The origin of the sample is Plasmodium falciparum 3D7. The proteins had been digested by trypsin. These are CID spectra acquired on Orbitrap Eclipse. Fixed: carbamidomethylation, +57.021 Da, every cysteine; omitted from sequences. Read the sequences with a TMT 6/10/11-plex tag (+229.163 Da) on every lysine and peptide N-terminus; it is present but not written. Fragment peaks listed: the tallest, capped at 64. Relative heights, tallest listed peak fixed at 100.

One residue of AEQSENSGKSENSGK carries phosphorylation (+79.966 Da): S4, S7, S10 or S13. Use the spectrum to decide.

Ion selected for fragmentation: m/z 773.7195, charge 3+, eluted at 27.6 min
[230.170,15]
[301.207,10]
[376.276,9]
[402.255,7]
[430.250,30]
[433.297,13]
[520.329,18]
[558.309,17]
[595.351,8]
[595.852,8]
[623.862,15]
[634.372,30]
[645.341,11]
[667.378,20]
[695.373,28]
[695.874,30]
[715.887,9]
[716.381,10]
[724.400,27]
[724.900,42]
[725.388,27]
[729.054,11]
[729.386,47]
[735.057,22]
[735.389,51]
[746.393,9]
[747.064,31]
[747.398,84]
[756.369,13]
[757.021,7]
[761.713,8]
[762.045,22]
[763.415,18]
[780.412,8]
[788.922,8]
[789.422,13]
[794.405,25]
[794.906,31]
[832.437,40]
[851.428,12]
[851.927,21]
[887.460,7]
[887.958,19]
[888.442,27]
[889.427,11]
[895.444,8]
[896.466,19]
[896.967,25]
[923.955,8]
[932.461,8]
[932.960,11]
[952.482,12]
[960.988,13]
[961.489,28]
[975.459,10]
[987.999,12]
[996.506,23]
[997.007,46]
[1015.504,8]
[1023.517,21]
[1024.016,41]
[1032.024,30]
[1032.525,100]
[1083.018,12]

A fit to b9++ at 695.373 and b7+ at 975.459 is obtained with S10 and not with S7. For y3+ at 520.329, y4+ at 634.372 and y5+ at 763.415, S10 gives a match and placement on S13 gives none. Putting the modification on S10 matches b4+ at 645.341, b9++ at 695.373 and b7+ at 975.459; putting it on S4 does not. The modified residue is S10: AEQSENSGKS(+79.97)ENSGK.

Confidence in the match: 0.99
Fragment annotation:
cleaved tag: 230.17
b1+: 301.21
y1+: 376.28
a2+: 402.26
b2+: 430.25
y2+: 433.30
y3+: 520.33
b3+: 558.31
y7-H3PO4++: 595.35
y7-H3PO4++ M+1: 595.85
y8-H3PO4++: 623.86
y4+: 634.37
b4+: 645.34
y9-H3PO4++: 667.38
b9++: 695.37
b9++ M+1: 695.87
y10-H3PO4++: 724.40
y10-H3PO4++ M+1: 724.90
y5-NH3+: 746.39
b5-H2O+: 756.37
y5+: 763.42
y11-H3PO4++: 788.92
y11-H3PO4++ M+1: 789.42
b11-H3PO4++: 794.41
b11-H3PO4++ M+1: 794.91
y6-H3PO4+: 832.44
b12-H3PO4++: 851.43
b12-H3PO4++ M+1: 851.93
y13-H3PO4++: 896.47
y13-H3PO4++ M+1: 896.97
y14-H3PO4++: 960.99
y14-H3PO4++ M+1: 961.49
b7+: 975.46